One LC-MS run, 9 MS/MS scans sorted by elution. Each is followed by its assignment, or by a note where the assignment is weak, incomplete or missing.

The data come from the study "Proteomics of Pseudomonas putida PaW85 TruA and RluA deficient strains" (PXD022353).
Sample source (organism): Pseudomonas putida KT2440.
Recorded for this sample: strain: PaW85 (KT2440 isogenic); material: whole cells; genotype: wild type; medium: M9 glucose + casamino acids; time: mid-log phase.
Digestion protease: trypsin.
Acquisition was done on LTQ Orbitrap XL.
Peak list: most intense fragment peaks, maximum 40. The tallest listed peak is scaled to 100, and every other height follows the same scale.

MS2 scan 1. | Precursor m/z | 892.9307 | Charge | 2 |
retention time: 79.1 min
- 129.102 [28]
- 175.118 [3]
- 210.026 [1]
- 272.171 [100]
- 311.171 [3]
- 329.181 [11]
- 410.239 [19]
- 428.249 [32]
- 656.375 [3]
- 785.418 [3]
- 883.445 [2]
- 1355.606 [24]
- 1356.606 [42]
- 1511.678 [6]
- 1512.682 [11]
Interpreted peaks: 175.118: y1+, 272.171: y2+, 785.418: y7+, 1355.606: y13+, 329.181: b3+, 428.249: b4+, 1511.678: b15+, 311.171: b3-H2O+, 410.239: b4-H2O+, 1356.606: y13+ M+1, 1512.682: b15+ M+1
Candidates, best first: {"EAKVPDADGDIPTSDPR as its M+2 isotope": 0.75, "EAKVPDGDGEIPTSDPR as its M+2 isotope": 0.10}

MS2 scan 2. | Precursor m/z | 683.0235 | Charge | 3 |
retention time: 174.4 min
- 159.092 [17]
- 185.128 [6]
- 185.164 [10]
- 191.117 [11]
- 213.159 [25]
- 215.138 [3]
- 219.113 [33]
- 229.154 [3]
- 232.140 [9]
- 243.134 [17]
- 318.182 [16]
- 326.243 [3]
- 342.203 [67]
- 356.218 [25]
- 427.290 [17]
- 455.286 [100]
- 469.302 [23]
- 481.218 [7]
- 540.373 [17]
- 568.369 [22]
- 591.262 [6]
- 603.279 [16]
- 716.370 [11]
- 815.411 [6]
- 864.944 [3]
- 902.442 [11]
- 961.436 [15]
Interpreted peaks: 232.140: y2+, 603.279: y5+, 716.370: y6+, 902.442: y7+, 815.411: y13++, 864.944: y14++, 219.113: b2+, 318.182: b3+, 191.117: a2+, 159.092: imm W
Candidates, best first: {"FAVVWQGKEVWIQQDGR as its M+1 isotope": 0.90}

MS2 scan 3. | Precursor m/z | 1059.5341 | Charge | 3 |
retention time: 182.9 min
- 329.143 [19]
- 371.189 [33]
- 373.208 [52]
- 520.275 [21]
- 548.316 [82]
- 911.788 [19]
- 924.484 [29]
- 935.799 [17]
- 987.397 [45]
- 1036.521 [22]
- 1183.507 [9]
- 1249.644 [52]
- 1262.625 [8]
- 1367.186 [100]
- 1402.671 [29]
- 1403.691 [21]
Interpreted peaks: 548.316: y4+, 1249.644: y11+, 1036.521: y18++, 1367.186: y24++, 371.189: b4+, 329.143: AADA internal
Candidates, best first: {"LAADAPLNEAHPETFYGKGPVGYIDYPRL as its M+2 isotope": 0.60}

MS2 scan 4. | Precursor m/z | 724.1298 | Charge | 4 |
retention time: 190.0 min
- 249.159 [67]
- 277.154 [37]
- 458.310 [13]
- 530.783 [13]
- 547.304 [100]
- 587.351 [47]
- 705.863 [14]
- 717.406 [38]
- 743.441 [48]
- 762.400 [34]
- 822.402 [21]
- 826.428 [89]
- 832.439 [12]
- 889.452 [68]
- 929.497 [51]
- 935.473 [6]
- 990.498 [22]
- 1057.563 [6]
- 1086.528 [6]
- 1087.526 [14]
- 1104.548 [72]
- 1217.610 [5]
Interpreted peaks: 458.310: y4+, 587.351: y5+, 743.441: y7+, 929.497: y9+, 1057.563: y10+, 705.863: b13++, 762.400: b14++, 826.428: b15++
Candidates, best first: {"GNFDLLTHLRGDALQPSQGEGVELVAR as its M+1 isotope": 0.90}

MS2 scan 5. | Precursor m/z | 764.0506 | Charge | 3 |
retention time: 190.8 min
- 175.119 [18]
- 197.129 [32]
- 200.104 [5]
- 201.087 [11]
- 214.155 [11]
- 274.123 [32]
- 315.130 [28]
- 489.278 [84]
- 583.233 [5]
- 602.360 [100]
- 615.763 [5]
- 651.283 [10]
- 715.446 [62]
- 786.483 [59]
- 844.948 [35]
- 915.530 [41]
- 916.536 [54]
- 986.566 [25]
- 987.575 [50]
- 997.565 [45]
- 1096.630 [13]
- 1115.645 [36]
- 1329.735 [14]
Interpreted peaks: 175.119: y1+, 489.278: y4+, 602.360: y5+, 715.446: y6+, 786.483: y7+, 915.530: y8+, 986.566: y9+, 274.123: b2+, 615.763: b10++, 651.283: b11++, 200.104: QA internal, 201.087: AE internal, 315.130: DQA internal, 916.536: y8+ M+1, 987.575: y9+ M+1
Candidates, best first: {"IC[Carbamidomethyl]INYHADDQAAEAILSQVR as its M+3 isotope": 0.90}

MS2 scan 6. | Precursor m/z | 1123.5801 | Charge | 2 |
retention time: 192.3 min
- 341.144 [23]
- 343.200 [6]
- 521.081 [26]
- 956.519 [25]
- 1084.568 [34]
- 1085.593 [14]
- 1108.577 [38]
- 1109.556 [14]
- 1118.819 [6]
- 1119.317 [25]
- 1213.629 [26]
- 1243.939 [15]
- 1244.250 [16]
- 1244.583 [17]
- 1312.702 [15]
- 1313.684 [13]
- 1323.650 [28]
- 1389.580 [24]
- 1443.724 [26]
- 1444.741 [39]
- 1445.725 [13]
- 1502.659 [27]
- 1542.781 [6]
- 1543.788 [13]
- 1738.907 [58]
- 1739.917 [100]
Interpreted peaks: 956.519: y9+, 1084.568: y11+, 1213.629: y12+, 1312.702: y13+, 1443.724: y14+, 1542.781: y15+, 1738.907: y17+, 343.200: b4+, 1543.788: y15+ M+1, 1739.917: y17+ M+1
Candidates, best first: {"LSAAYPVVMVEGAGSPAEINLR as its M+2 isotope": 0.90}

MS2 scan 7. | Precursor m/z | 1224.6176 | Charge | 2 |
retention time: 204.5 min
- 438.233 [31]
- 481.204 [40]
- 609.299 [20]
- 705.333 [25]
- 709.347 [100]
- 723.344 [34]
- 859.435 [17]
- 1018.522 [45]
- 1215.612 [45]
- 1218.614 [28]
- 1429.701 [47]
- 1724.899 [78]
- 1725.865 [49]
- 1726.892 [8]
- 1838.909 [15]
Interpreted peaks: 438.233: y4+, 1429.701: y13+, 1724.899: y16+, 1838.909: y17+, 481.204: b4+, 609.299: b5+, 723.344: b6+, 1018.522: b9+, 705.333: b6-H2O+, 1215.612: p-NH3++
Candidates, best first: {"DLHDKNPVVFC[Carbamidomethyl]VMNGGLIFSGK as its M+1 isotope": 0.55}

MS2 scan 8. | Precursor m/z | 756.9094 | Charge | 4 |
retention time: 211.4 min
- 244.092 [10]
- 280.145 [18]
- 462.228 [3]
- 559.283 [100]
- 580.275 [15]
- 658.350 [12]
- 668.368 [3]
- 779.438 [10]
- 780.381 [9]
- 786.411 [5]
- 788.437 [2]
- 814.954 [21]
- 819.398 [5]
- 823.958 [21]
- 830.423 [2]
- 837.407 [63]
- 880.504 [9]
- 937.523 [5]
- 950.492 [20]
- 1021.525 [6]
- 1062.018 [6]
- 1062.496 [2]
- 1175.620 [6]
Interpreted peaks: 580.275: y4+, 780.381: y6+, 837.407: y7+, 950.492: y8+, 1021.525: y9+, 788.437: b15++, 823.958: b16++, 880.504: b17++, 937.523: b18++, 668.368: b19+++, 819.398: y7-H2O+, 779.438: b15-H2O++, 814.954: b16-H2O++, 244.092: NE internal
Candidates, best first: {"IVLEKPIGHSLESATAINEAIGTVFEER as its M+1 isotope": 0.90}

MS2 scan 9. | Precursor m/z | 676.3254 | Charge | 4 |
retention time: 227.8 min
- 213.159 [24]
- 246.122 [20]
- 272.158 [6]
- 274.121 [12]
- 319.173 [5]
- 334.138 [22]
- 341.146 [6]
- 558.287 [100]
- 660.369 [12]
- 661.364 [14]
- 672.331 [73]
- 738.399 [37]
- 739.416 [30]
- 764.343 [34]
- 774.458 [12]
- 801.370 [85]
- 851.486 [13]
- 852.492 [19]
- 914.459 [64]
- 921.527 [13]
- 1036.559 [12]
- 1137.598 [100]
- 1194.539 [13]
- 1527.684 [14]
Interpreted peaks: 558.287: y5+, 672.331: y6+, 801.370: y7+, 914.459: y8+, 272.158: b3+, 1194.539: b10+, 1527.684: b13+, 764.343: b13++, 334.138: FAD internal, 341.146: ENP internal
Candidates, best first: {"TAVEQEMNKYFADFLLENPNEAK as its M+1 isotope": 0.60, "TAVEQEM[Oxidation]NKFFADFLLENPNEAK as its M+1 isotope": 0.20, "TAVEQEMNKFFSDFLLENPNEAK as its M+1 isotope": 0.10}